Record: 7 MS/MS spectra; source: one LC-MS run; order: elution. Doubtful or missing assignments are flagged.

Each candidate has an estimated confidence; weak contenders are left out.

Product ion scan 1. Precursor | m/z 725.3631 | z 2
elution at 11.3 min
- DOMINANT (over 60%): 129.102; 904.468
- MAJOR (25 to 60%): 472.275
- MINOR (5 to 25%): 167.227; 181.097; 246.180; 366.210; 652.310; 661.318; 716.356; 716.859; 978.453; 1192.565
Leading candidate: KEGEEYNKPEVK
Match confidence: high, 90%
Fragment ions:
mz,ion
129.10,y(1)-H2O
246.18,y(2)
472.28,y(4)
652.31,b(11)++
661.32,y(11)++
716.36,parent-H2O++
716.86,parent-NH3++
978.45,b(8)
1192.57,y(10)

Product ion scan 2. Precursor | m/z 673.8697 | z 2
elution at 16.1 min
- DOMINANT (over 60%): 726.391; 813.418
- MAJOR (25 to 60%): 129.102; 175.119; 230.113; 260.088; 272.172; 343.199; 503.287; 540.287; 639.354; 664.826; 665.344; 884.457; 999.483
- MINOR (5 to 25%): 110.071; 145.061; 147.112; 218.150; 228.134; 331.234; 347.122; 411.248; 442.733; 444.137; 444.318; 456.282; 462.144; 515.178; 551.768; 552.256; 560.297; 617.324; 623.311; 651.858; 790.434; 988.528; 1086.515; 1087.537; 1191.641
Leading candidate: INNPTGPQPRPR
Match confidence: high, 90%
Fragment ions:
mz,ion
175.12,y(1)
228.13,b(2)
272.17,y(2)
411.25,y(3)-NH3
503.29,y(9)++
540.29,b(5)
560.30,y(10)++
617.32,y(11)++
665.34,parent-NH3++
790.43,y(7)-NH3
988.53,y(9)-NH3

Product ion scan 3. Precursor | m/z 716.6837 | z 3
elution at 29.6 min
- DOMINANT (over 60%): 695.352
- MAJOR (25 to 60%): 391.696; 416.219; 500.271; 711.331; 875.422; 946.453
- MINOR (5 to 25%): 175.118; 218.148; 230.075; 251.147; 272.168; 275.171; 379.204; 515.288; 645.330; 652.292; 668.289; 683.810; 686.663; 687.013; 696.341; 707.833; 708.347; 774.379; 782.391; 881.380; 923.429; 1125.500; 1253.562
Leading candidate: unknown

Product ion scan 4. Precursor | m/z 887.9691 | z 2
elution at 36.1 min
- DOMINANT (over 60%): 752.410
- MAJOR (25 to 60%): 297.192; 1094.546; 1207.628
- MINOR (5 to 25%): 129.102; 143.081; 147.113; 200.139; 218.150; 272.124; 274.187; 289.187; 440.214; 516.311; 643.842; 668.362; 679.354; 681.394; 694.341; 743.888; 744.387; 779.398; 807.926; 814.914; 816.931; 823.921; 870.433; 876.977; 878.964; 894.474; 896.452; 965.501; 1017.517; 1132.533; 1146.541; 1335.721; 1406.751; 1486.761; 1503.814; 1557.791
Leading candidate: no confident match

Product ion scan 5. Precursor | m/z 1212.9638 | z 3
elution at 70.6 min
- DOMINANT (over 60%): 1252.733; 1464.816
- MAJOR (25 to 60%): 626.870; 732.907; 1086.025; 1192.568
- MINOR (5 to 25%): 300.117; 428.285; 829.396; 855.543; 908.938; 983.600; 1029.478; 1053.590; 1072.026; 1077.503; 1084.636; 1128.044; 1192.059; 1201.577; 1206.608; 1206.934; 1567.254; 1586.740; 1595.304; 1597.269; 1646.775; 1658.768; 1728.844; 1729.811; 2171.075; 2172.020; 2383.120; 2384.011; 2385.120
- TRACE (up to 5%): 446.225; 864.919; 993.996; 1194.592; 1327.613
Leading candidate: no reliable match

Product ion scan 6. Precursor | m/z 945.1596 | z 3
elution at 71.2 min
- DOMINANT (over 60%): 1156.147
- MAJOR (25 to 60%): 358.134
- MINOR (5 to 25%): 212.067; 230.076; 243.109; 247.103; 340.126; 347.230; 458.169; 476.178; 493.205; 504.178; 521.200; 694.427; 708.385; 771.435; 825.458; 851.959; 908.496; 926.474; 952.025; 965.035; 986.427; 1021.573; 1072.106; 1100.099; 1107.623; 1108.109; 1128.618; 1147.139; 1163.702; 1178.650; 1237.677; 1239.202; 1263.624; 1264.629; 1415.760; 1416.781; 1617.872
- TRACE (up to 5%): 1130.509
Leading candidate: unassigned
Several fragments fit a peptide of similar m/z: DGGQYPATLLLTADHDDRVVPLHSLK [z=3] - b(3) 230.08, y(3) 347.23, b(4) 358.13, b(5) 521.20, y(6) 694.43

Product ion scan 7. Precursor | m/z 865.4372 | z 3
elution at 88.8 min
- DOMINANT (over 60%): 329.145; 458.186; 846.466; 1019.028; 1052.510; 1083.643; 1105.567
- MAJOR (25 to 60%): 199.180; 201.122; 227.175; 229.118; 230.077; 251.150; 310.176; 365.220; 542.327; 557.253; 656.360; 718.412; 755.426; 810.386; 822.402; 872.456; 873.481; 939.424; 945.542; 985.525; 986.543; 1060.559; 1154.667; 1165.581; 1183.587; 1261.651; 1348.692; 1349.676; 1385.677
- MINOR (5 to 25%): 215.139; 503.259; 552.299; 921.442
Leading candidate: no peptide assigned

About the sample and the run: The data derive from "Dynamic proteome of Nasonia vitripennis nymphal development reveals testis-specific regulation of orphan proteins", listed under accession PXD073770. Sample organism: Nasonia vitripennis. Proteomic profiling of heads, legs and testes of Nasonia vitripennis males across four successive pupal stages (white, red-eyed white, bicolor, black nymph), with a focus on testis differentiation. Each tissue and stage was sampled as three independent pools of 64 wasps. Enzyme: trypsin. The instrument was Q Exactive HF.